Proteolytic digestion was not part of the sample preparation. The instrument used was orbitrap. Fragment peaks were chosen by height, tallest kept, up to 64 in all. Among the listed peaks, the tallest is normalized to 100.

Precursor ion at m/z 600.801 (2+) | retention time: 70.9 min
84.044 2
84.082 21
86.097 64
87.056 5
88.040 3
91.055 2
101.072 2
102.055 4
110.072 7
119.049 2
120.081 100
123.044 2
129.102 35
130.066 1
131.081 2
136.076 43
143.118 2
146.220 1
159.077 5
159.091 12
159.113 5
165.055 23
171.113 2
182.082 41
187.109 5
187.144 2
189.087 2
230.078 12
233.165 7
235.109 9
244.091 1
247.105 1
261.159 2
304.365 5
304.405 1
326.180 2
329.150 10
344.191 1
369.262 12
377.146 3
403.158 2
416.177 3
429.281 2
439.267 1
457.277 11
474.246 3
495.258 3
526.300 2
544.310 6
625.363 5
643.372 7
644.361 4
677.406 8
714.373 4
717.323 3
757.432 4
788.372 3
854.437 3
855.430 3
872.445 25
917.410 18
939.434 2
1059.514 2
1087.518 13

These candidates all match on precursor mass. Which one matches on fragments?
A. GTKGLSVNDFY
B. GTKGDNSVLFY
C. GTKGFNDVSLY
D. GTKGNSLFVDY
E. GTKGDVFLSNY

A = GTKGLSVNDFY. Matched b and y ion counts: 9 for A, 5 for B, 3 for C, 3 for D and 3 for E.

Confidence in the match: very strong
Fragment assignments: 120.081 [imm. F]; 86.097 [imm. L/I]; 136.076 [imm. Y]; 182.082 [y1]; 872.445 [b9]; 84.082 [imm. K-NH3]; 230.078 [int(ND)]; 457.277 [b5]; 329.150 [y2]; 643.372 [b7]; 544.310 [b6]; 625.363 [b7-H2O]; 159.077 [b2]; 87.056 [imm. N]; 187.109 [int(SV)]; 159.113 [int(SV-CO)]; 757.432 [b8]; 854.437 [b9-H2O]; 416.177 [int(SVND)]; 855.430 [b9-NH3]; 88.040 [imm. D]; 377.146 [int(NDF)]; 131.081 [a2]; 429.281 [a5]; 143.118 [int(GL-CO)]; 171.113 [int(GL)]; 326.180 [b4-H2O]; 526.300 [b6-H2O]; 439.267 [b5-H2O]; 344.191 [b4]